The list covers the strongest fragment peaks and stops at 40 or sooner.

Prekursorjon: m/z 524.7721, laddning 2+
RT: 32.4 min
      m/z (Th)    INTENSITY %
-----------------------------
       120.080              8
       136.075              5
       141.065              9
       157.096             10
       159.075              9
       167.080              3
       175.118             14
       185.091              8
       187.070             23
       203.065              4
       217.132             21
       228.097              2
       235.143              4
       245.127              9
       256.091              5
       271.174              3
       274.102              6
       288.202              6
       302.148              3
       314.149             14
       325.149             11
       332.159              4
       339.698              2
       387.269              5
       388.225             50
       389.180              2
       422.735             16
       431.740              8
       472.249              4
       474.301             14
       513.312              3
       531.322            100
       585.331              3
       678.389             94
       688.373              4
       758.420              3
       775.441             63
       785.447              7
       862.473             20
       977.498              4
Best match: ADSPFGSVIR - 0.99
Modified residues: none
Monoisotopic mass: 1047.5349 Da
Explained intensity: 92%
Cleavages seen: 9 of 9
Measured neutral mass: 1047.530 Da
Order not shown by the fragments: none
Identified fragments:
- 120.080: imm F
- 157.096: internal SP-CO
- 159.075: a2
- 167.080: internal SP-H2O
- 175.118: y1
- 185.091: internal SP
- 187.070: b2
- 203.065: internal DS
- 217.132: internal PF-CO
- 245.127: internal PF
- 256.091: b3-H2O
- 271.174: y2-NH3
- 274.102: b3
- 288.202: y2
- 302.148: internal PFG
- 314.149: internal SPF-H2O
- 332.159: internal SPF
- 339.698: y6++
- 387.269: y3
- 388.225: y7++
- 389.180: internal SPFG
- 422.735: y8-H2O++
- 431.740: y8++
- 474.301: y4
- 513.312: y5-H2O
- 531.322: y5
- 678.389: y6
- 758.420: y7-NH3
- 775.441: y7
- 862.473: y8
- 977.498: y9

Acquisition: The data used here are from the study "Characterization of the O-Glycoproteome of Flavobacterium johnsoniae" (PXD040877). Sample from Flavobacterium johnsoniae UW101. Sample conditions: strain: UW101; material: soluble fraction; extract: SDS-PAGE gel bands, trypsin digest. For digestion, trypsin was used. Measured on Orbitrap Fusion Lumos.